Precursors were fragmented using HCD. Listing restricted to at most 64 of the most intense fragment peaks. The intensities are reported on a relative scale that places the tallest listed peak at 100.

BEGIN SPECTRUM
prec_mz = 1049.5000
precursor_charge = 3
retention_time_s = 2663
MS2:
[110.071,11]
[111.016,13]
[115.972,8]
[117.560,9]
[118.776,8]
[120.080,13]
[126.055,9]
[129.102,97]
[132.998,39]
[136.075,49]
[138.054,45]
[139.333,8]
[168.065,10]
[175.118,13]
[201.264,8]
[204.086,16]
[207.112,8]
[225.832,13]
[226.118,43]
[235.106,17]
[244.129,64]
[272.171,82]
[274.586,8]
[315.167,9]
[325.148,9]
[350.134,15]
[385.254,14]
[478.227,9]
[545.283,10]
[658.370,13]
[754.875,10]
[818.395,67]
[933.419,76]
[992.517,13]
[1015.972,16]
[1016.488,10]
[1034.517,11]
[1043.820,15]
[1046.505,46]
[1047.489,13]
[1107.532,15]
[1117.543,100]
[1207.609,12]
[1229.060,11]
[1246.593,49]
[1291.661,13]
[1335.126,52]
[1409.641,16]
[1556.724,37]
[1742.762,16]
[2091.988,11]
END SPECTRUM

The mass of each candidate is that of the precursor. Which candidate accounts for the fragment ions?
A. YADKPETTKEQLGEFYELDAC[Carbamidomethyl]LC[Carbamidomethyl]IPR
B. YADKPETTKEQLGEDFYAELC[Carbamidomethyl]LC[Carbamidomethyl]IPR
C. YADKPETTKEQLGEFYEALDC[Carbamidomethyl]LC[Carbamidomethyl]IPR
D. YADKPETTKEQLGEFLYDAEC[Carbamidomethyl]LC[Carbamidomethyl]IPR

C, sequence YADKPETTKEQLGEFYEALDC[Carbamidomethyl]LC[Carbamidomethyl]IPR.

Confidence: very strong
Annotation: y9 1117.543; y2 272.171; y7 933.419; y6 818.395; internal DK 244.129; y22^2 1335.126; immonium Y 136.075; y10 1246.593; y8 1046.505; y12 1556.724; b2 235.106; y14 1742.762; y11 1409.641; b19^2 1107.532; parent-NH3^3 1043.820; b3 350.134; y3 385.254; y5 658.370; y1 175.118; immonium F 120.080; b9 1034.517; y4 545.283; b9-H2O 1016.488; internal ADK 315.167; b4 478.227; a2 207.112